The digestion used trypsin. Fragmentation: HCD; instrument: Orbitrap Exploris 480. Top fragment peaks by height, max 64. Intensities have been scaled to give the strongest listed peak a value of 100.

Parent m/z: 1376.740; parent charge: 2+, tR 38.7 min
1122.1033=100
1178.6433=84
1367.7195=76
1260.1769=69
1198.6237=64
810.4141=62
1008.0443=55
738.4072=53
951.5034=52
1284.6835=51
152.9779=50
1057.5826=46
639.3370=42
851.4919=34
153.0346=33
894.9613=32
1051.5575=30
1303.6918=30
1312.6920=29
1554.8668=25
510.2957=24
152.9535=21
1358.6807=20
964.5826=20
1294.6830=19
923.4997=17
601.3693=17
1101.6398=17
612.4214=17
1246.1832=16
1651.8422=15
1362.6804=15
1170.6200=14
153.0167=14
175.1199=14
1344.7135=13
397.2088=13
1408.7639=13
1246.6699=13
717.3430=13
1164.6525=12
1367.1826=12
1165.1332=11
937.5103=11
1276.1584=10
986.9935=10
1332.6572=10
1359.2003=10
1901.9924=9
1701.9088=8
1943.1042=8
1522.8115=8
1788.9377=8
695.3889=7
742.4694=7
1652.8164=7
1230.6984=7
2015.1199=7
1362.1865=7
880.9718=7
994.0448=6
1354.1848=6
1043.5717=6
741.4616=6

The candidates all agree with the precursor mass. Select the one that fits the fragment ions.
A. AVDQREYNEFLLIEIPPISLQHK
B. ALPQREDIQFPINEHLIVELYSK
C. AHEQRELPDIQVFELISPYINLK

The answer is B, ALPQREDIQFPINEHLIVELYSK. How many b and y ions does each candidate match? 1 for A, 27 for B and 1 for C.

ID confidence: 99%
Labelled peaks: 397.2088 -> y3, 510.2957 -> y4, 639.3370 -> y5, 695.3889 -> b6, 738.4072 -> y6, 810.4141 -> b7, 851.4919 -> y7, 894.9613 -> b15^2, 923.4997 -> b8, 951.5034 -> b16^2, 964.5826 -> y8, 1008.0443 -> b17^2, 1051.5575 -> b9, 1057.5826 -> b18^2, 1101.6398 -> y9, 1122.1033 -> b19^2, 1178.6433 -> b20^2, 1198.6237 -> b10, 1260.1769 -> b21^2, 1276.1584 -> y21-NH3^2, 1284.6835 -> y21^2, 1294.6830 -> b22-H2O^2, 1303.6918 -> b22^2, 1344.7135 -> y11, 1408.7639 -> b12, 1522.8115 -> b13, 1554.8668 -> y13, 1651.8422 -> b14, 1901.9924 -> b16